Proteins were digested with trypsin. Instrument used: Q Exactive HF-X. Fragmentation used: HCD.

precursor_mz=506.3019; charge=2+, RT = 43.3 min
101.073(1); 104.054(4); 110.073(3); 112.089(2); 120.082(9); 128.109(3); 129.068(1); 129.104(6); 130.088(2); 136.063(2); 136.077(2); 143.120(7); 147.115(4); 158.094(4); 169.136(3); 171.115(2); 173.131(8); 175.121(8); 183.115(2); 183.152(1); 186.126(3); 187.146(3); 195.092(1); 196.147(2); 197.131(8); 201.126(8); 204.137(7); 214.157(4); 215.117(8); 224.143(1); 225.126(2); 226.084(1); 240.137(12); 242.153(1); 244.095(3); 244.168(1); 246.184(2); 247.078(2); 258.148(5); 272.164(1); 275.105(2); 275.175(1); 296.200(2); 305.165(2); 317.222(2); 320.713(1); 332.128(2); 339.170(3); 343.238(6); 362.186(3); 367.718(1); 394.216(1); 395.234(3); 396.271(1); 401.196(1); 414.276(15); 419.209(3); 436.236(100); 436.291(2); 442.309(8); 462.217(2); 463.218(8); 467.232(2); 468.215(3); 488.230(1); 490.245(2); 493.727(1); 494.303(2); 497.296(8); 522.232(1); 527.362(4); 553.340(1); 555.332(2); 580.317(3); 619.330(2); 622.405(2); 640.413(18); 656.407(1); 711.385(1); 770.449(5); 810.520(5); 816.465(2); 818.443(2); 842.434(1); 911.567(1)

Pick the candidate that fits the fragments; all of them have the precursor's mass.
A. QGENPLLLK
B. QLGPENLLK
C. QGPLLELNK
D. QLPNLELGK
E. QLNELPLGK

E fits best. Compare the matched b and y ions: 1 for A, 4 for B, 1 for C, 5 for D and 8 for E.

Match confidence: 99%
Labelled peaks: 101.073 -> a1 | 129.104 -> y1-18 | 130.088 -> y1-17 | 147.115 -> y1 | 186.126 -> y2-18 | 204.137 -> y2 | 214.157 -> a2 | 224.143 -> b2-18 | 225.126 -> b2-17 | 242.153 -> b2 | 317.222 -> y3 | 339.170 -> b3-17 | 414.276 -> y4 | 467.232 -> b4-18 | 468.215 -> b4-17 | 497.296 -> precursor-18^2+ | 527.362 -> y5 | 580.317 -> b5-18 | 656.407 -> y6 | 770.449 -> y7